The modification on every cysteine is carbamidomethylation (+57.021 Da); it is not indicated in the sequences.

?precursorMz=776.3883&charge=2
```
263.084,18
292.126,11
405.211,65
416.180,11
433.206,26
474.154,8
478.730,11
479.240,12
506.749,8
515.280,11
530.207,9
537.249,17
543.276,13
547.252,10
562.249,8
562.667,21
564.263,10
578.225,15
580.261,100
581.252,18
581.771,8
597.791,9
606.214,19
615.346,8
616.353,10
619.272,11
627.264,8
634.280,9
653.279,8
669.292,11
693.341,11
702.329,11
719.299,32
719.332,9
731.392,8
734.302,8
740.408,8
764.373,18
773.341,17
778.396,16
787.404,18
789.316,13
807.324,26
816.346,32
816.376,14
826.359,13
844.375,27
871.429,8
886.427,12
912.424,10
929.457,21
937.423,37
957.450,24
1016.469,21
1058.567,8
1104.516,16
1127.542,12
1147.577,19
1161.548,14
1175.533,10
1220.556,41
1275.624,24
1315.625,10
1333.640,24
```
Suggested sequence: IYQPIGDNGDFISL (medium)
Matched peaks:
405.211: b3
1220.556: b11
937.423: y9
433.206: int GDFI
1275.624: y12
1333.640: b12
1147.577: y11
787.404: b7
1315.625: b12-H2O
615.346: b5

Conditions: The sample analysed here came from Caulobacter vibrioides NA1000. Recorded for this sample: strain: NA1000; medium: PYE. Proteins were cut into peptides with trypsin. Measurements were performed with timsTOF Pro as the instrument.